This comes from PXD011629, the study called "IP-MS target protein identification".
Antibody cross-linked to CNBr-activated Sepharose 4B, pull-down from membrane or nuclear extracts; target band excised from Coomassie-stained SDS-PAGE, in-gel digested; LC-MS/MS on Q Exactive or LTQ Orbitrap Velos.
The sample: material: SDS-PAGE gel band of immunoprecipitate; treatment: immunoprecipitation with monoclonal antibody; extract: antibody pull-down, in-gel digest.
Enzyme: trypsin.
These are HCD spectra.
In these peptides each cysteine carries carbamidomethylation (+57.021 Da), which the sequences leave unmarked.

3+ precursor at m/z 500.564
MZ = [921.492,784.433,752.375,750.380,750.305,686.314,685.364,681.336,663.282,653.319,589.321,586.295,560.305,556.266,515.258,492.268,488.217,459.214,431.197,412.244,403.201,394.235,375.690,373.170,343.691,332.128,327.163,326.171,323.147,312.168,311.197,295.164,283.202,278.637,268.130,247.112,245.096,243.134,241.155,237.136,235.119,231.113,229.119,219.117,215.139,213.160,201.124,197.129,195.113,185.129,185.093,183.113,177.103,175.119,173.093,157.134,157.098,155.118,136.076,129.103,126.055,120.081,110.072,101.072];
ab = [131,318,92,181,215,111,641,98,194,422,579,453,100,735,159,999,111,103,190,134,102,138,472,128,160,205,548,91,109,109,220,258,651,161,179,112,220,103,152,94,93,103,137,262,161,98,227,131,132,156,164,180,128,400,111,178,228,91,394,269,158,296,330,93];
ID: SPM[Oxidation]VGFDPPPHM[Oxidation]R (confidence 99%)
Formula: C65H98N18O19S2
Share of listed intensity explained: 47%
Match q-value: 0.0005
Protein: Transducin-like enhancer protein 1 (TLE1, Q04724)
Residues: 416-428
Neutral mass: 1498.670 Da
Peak assignments:
- 110.072: H immonium
- 120.081: F immonium
- 157.098: a2
- 175.119: y1
- 185.093: b2
- 268.130: b3-CH4SO
- 278.637: y4++
- 295.164: y5-CH4SO++
- 327.163: y5++
- 332.128: b3
- 343.691: y6-CH4SO++
- 375.690: y6++
- 403.201: a4
- 431.197: b4
- 459.214: y3
- 488.217: b5
- 492.268: y4-CH4SO
- 556.266: y4
- 589.321: y5-CH4SO
- 653.319: y5
- 663.282: b12++
- 686.314: b7-CH4SO